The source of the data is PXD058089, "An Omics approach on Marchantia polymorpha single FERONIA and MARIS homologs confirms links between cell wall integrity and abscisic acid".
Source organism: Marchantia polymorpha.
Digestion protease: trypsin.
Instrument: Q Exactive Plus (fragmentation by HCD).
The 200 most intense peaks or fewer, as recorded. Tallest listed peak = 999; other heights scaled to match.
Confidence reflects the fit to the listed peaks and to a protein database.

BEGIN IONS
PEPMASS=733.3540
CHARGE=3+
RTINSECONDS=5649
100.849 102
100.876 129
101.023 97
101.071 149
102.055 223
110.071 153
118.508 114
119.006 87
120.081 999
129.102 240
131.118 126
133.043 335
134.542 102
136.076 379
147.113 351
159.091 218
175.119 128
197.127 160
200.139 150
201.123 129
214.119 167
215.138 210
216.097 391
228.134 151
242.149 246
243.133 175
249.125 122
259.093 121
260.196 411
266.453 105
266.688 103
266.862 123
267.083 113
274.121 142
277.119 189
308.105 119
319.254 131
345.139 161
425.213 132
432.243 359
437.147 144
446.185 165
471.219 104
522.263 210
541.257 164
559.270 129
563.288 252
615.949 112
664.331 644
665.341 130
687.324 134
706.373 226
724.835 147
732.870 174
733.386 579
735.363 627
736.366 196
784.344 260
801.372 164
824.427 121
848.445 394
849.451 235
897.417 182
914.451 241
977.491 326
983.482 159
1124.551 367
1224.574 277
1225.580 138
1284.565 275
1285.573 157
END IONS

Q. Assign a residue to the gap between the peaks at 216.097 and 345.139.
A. Difference 129.042, in line with glutamate (E) (residue mass 129.043).

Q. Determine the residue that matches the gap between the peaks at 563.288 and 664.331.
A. Spacing 101.043 -> threonine (T), residue mass 101.048.

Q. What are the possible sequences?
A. TNETLQNLC[Carbamidomethyl]FELATMGDLK
ID confidence: very strong
Other candidates: nothing close

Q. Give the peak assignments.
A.
101.071: immonium Q
102.055: immonium E
120.081: immonium F
129.102: y1-H2O+
133.043: immonium C(cam)
147.113: y1+
197.127: internal TL-H2O
200.139: internal NL-CO
215.138: internal TL
216.097: b2+
228.134: internal NL
242.149: internal LQ
243.133: internal EL
249.125: internal FE-CO
260.196: y2+
274.121: internal LC[Carbamidomethyl]
277.119: internal FE
308.105: internal C[Carbamidomethyl]F
345.139: b3+
432.243: y4+
437.147: internal C[Carbamidomethyl]FE
446.185: b4+
541.257: b5-H2O+
559.270: b5+
563.288: y5+
664.331: y6+
687.324: b6+
735.363: y7+
736.366: y7+ isotope
784.344: b7-NH3+
801.372: b7+
848.445: y8+
849.451: y8+ isotope
897.417: b8-NH3+
914.451: b8+
977.491: y9+
1124.551: y10+

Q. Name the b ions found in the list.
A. b2, b3, b4, b5, b6, b7 and b8.

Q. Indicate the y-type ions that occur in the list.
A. y1, y2, y4, y5, y6, y7, y8, y9 and y10.